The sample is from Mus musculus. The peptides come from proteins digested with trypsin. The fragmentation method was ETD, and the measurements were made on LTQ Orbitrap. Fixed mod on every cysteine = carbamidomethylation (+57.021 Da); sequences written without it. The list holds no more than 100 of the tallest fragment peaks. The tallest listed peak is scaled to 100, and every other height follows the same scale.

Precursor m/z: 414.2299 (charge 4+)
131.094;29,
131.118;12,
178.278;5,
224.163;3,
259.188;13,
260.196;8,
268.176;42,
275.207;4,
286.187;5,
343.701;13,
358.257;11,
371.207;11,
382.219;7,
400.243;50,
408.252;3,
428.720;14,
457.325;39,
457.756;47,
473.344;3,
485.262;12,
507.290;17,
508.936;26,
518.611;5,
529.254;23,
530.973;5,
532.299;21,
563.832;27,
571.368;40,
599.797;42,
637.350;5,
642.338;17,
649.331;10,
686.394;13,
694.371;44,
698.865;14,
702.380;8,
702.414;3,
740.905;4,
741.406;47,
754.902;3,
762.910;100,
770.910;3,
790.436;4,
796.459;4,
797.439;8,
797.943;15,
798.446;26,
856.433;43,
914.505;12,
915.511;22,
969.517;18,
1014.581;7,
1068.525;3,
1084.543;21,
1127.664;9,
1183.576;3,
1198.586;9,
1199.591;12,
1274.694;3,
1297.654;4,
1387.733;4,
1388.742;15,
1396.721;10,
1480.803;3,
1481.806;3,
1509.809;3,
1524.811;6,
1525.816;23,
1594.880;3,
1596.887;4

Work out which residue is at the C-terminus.
K = lysine.

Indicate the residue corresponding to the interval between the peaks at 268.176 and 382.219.
Observed 114.043, residue mass 114.043, matched to asparagine (N).

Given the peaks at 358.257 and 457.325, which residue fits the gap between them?
The spacing comes out at 99.068. That corresponds to valine (V), residue mass 99.068.

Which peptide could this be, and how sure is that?
#1 LHNM[+15.9949]IVDLDNVVKK (0.99)

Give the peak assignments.
y2 +KK at 275.207, y4 +VV at 473.344, y6 +DN at 702.414, z1 +K at 131.094, z2 +K at 259.188, z3 +V at 358.257, z4 +V at 457.325, z5 +N at 571.368, z5^2 at 286.187, z6 +D at 686.394, z6^2 at 343.701, z7^2 +L at 400.243, z8 +D at 914.505, z8^2 at 457.756, z9^2 +V at 507.290, z10^2 +I at 563.832, z11^2 +M[+15.9949] at 637.350, z12 +N at 1387.733, z12^2 at 694.371, c1 +L at 131.118, c2 +H at 268.176, c3 +N at 382.219, c4 +M[+15.9949] at 529.254, c5 +I at 642.338, c6 +V at 741.406, c6^2 at 371.207, c7 +D at 856.433, c7^2 at 428.720, c8 +L at 969.517, c8^2 at 485.262, c9 +D at 1084.543, c10 +N at 1198.586, c10^2 at 599.797, c11 +V at 1297.654, c11^2 at 649.331, c12 +V at 1396.721, c12^2 at 698.865, c13 +K at 1524.811, c13^2 at 762.910, z2+1 at 260.196, z8+1 at 915.511, z9+1 at 1014.581, z10+1 at 1127.664, z11+1 at 1274.694, z12+1 at 1388.742, c10+i at 1199.591

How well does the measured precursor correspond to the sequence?
With a calculated m/z of 414.2303, the error comes to -0.9 ppm.

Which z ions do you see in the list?
z1, z2, z3, z4, z5, z6, z7, z8, z9, z10, z11 and z12.

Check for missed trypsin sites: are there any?
Count: 1. Location: after K13.